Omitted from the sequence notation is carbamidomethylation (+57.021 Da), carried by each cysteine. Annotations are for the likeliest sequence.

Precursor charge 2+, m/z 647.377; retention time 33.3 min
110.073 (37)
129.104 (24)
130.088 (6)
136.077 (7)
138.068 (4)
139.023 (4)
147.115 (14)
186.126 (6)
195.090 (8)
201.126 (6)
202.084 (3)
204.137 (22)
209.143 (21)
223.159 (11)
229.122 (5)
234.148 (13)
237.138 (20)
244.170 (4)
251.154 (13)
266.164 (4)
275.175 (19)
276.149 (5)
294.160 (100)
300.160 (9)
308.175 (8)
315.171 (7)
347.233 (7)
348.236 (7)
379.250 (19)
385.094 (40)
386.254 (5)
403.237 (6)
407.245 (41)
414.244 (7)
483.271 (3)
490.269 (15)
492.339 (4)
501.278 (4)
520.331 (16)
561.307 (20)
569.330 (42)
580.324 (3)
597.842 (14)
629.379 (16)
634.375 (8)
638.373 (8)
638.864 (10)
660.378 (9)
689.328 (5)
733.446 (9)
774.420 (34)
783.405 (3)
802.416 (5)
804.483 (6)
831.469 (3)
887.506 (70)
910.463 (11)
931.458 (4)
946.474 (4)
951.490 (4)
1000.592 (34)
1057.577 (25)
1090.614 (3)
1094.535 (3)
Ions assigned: {"110.073": "Imm-H", "129.104": "a_2", "130.088": "y_1-NH3", "147.115": "y_1", "186.126": "y_2-H2O", "195.090": "internal GH", "204.137": "y_2", "223.159": "internal HI-CO", "251.154": "internal HI", "266.164": "a_3", "275.175": "y_3", "276.149": "b_3-H2O", "294.160": "b_3", "308.175": "internal GHI", "379.250": "a_4", "403.237": "y_4", "407.245": "b_4", "490.269": "y_5", "492.339": "a_5", "520.331": "b_5", "561.307": "y_6", "569.330": "y_11²⁺", "597.842": "y_12²⁺", "634.375": "b_6", "638.373": "precursor-H2O²⁺", "638.864": "precursor-NH3²⁺", "660.378": "y_7", "733.446": "b_7", "774.420": "y_8", "804.483": "b_8", "887.506": "y_9", "1000.592": "y_10", "1090.614": "b_11"}
Possible sequences:
  VGHIINVASQAGK | 0.99
Modified residues: none
Elemental formula: C56H96N18O17
Monoisotopic mass: 1292.7201 Da
Share of listed intensity explained: 71%
Bond coverage: 12 of 12
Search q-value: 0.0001
Order not fixed by the main ion series: none

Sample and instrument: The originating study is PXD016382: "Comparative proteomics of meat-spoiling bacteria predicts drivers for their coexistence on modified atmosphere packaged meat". The sample: material: bacterial cells; medium: meat simulation medium; time: exponential growth phase. The proteins underwent trypsin digestion. Fragmentation by HCD; spectra measured on Q Exactive HF-X.